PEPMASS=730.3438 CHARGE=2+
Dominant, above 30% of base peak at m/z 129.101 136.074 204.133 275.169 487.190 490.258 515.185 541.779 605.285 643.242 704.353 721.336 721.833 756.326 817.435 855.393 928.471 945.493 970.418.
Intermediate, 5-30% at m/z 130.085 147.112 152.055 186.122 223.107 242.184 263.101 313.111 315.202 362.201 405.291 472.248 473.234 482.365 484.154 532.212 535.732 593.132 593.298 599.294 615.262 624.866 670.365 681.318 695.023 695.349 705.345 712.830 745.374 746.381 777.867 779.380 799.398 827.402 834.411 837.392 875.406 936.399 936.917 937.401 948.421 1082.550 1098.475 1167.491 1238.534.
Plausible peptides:
- [+27.9949]-AYDHQLVDQSAGK | fairly high, 90%
Formula: C62H94N18O23; Precursor error: -0.6 ppm; Intensity explained: 78%; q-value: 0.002; Precursor neutral mass: 1458.673 Da; Stretches of unproven order: A1-Y2
Marked peaks:
147.112: y1 +K
204.133: y2 +G
275.169: y3 +A
362.201: y4 +S
490.258: y5 +Q
605.285: y6 +D
704.353: y7 +V
817.435: y8 +L
945.493: y9 +Q
1082.550: y10 +H
541.779: y10(2+)
599.294: y11(2+) +D
263.101: b2 +[+27.9949]-AY
515.185: b4 +DH
643.242: b5 +Q
756.326: b6 +L
855.393: b7 +V
970.418: b8 +D
1098.475: b9 +Q
129.101: y1-H2O
130.085: y1-NH3
186.122: y2-H2O
472.248: y5-H2O
473.234: y5-NH3
928.471: y9-NH3
1167.491: b10-H2O
1238.534: b11-H2O
487.190: a4
827.402: a7
721.336: p-H2O(2+)
721.833: p-NH3(2+)
136.074: Imm-Y

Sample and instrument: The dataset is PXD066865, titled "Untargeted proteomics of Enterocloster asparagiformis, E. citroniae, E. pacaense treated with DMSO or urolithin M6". Conditions of this sample: material: cell lysate; treatment: vehicle (DMSO); time: 4 h. The protease used was trypsin. MS/MS acquired on Orbitrap Fusion.